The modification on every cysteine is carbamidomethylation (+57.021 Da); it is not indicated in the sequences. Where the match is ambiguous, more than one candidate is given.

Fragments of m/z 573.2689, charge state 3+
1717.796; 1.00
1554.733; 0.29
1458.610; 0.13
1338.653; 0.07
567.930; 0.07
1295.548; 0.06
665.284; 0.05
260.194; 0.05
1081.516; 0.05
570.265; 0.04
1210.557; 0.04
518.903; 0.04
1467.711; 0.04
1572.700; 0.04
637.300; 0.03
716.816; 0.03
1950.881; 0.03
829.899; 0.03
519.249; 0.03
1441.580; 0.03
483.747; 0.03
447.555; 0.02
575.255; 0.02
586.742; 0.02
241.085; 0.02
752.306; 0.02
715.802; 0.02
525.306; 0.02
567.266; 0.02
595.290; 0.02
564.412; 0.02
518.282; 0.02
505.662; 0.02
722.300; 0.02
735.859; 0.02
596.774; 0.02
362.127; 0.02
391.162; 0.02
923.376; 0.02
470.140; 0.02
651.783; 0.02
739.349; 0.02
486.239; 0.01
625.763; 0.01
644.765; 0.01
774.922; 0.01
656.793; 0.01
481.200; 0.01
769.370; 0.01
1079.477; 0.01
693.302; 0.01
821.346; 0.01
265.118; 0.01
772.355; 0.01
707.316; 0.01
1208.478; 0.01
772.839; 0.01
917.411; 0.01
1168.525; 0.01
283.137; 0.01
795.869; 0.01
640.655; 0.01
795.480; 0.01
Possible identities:
* YSQ[Deamidated]KEDRYEEEIK: high, 95%
Modified residues: deamidation on Q3; Monoisotopic mass: 1716.7843 Da; Error: +0.4 ppm; Explained intensity: 64%; Backbone bonds with an ion: 8 of 12; From protein: Tropomyosin alpha-1 chain (TPM1, P09493); Taxon: Homo sapiens; Neutral mass: 1716.785 Da
Matched peaks: 260.194 y2+, 483.747 y7++, 518.282 y4+, 567.266 precursor-H2O+++, 596.774 y9-H2O++, 665.284 b10++, 752.306 b6+, 1081.516 y8+, 1210.557 y9+, 1338.653 y10+, 1441.580 b11-NH3+, 1458.610 b11+, 1554.733 y12+, 1717.796 precursor+

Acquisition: The sample under study is from Homo sapiens. The digestion used trypsin. The mass spectrometer used for acquisition was timsTOF Pro. The software merged each recognised isotope cluster into one peak at charge 1.